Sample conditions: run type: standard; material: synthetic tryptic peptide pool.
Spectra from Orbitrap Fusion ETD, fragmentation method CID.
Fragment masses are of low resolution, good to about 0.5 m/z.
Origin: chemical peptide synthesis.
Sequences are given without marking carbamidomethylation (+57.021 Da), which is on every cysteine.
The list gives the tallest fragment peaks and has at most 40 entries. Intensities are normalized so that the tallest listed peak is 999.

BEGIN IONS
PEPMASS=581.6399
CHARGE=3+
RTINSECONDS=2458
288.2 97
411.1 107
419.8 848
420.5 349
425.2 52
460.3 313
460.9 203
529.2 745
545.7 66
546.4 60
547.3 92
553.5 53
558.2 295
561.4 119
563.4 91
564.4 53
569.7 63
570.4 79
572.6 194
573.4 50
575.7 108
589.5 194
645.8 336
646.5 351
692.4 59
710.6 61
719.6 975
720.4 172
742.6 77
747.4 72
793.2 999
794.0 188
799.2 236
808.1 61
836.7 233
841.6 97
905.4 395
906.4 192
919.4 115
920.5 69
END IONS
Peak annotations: 419.8 is y6^2+, 545.7 is y8^2+, 589.5 is y9^2+, 645.8 is y10^2+, 719.6 is y11^2+, 793.2 is y12^2+, 529.2 is y12^3+, 836.7 is y13^2+, 558.2 is y13^3+, 905.4 is b8, 742.6 is b12^2+, 799.2 is b13^2+, 692.4 is y5-18, 288.2 is b3-18, 575.7 is precursor-18^3+, 906.4 is b8 iso1
Likeliest peptide: ASFFLSHDQRFFLK
Confidence: high
Modified residues: none
Calculated mass: 1741.8940 Da
Mass error: +2.2 ppm
Cleavages seen: 9 of 13
Measured neutral mass: 1741.898 Da
Stretches of unproven order: H7-D8, Q9-F12